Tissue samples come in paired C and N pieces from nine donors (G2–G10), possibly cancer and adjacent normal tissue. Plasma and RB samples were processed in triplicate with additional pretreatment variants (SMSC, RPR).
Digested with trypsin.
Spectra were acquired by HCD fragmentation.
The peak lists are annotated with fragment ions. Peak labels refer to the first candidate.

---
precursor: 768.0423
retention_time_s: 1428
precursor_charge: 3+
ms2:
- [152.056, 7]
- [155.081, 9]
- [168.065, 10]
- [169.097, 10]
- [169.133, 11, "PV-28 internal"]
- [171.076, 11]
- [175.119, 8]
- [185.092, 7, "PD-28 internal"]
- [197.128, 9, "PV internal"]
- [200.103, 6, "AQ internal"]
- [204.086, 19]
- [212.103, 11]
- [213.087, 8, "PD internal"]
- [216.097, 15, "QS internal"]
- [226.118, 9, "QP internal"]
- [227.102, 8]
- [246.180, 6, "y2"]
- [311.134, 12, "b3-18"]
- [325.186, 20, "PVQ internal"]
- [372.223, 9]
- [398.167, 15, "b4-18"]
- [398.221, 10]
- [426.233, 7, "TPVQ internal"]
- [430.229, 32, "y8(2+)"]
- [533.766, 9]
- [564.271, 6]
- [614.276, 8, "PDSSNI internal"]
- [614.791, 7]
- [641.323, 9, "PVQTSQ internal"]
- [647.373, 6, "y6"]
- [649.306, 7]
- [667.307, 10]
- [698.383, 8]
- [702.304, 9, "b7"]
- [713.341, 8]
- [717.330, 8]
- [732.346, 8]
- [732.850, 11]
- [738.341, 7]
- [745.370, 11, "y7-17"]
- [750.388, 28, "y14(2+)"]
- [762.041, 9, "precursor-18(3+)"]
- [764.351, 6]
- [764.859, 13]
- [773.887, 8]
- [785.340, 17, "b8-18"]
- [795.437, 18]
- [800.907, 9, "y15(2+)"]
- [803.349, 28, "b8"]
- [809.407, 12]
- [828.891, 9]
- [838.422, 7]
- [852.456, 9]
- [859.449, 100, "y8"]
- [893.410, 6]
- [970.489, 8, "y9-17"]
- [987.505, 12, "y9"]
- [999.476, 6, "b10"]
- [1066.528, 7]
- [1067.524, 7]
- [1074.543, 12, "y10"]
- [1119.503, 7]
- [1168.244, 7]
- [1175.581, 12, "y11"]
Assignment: EAQSSQATPVQTSQPDSSNIVK
P(correct): 90%
Chemical formula: C94H156N28O39
Measured neutral mass: 2301.105 Da
Order not shown by the fragments: E1-A7, P9-V10, P15-D16, S17-I20, V21-K22